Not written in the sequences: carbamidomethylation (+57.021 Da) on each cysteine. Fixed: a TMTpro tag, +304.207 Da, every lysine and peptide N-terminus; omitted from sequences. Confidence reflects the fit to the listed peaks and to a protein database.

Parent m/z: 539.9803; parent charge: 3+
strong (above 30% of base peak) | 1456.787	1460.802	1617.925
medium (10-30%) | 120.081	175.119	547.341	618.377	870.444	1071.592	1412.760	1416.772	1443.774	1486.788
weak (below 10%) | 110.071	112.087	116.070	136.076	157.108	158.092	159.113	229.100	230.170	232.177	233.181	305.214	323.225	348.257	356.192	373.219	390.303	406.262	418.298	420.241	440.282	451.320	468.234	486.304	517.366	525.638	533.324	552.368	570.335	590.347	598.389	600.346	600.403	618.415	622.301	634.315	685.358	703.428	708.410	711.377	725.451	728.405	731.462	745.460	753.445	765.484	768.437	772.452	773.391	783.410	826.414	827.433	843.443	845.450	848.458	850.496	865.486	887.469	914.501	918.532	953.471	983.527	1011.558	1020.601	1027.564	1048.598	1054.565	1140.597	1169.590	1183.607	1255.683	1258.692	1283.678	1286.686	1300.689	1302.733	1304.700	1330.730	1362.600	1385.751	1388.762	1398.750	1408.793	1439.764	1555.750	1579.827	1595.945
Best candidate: not identified

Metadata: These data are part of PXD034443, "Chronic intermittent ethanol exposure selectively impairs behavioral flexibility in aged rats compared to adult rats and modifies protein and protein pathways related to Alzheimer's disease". Sample origin: Rattus norvegicus. Experimental condition: material: hippocampus; time: aged (70 weeks old at start); tmt mix: ethanol gavage and water gavage rats; fraction: 17. Protease used: trypsin. Acquisition was done on Q Exactive HF.